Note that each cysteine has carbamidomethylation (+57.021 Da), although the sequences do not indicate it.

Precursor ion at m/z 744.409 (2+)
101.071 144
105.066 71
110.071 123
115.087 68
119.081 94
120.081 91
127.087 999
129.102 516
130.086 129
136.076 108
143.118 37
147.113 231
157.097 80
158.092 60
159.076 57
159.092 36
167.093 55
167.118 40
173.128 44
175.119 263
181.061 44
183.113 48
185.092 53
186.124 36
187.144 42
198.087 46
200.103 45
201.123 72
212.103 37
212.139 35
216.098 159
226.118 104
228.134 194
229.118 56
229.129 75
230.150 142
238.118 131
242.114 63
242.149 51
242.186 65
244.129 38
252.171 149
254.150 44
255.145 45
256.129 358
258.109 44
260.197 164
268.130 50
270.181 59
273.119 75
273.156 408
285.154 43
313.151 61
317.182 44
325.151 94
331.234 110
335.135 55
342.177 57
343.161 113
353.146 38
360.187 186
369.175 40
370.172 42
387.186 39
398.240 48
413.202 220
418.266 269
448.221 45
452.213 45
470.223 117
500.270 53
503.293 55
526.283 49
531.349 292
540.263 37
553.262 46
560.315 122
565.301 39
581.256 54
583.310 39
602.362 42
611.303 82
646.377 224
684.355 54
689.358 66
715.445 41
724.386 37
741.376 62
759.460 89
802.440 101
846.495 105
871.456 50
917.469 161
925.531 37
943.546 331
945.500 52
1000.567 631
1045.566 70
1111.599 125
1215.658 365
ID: [Carbamyl]-TKSQGPSLDLSALK (prob. 95%)
Elemental formula: C63H110N18O23 | Calculated mass: 1486.7991 Da | From protein: Formin-like protein 1 (FMNL1, O95466) | Residues: 683-696 | Protein's organism: Homo sapiens | Measured neutral mass: 1486.803 Da | Residues the ladder does not order: T1-K2
What each peak is:
  147.113 y1
  260.197 y2
  331.234 y3
  418.266 y4
  531.349 y5
  646.377 y6
  759.460 y7
  846.495 y8
  943.546 y9
  1000.567 y10
  1215.658 y12
  273.156 b2
  360.187 b3
  129.102 y1-H2O
  130.086 y1-NH3
  242.186 y2-H2O
  925.531 y9-H2O
  1111.599 y11-NH3
  255.145 b2-H2O
  256.129 b2-NH3
  342.177 b3-H2O
  343.161 b3-NH3
  157.097 internal PS-CO
  159.076 internal SA
  173.128 internal SL-CO
  183.113 internal SL-H2O
  185.092 internal PS
  198.087 internal SQ-H2O
  201.123 internal SL
  216.098 internal SQ
  229.118 internal LD
  242.114 internal GPS
  273.119 internal SQG
  370.172 internal SQGP
  387.186 internal DLSA
  413.202 internal PSLD
  526.283 internal PSLDL
  101.071 immonium Q

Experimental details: Sample: Homo sapiens. The sample: clinical group: histologically normal; time: adult; material: CD4+ T cells; extract: SDS-PAGE gel protein fractionation; method: gel fractionation, LTQ Orbitrap Velos; fraction: 37. Protein digestion was performed with trypsin. Fragmented by HCD.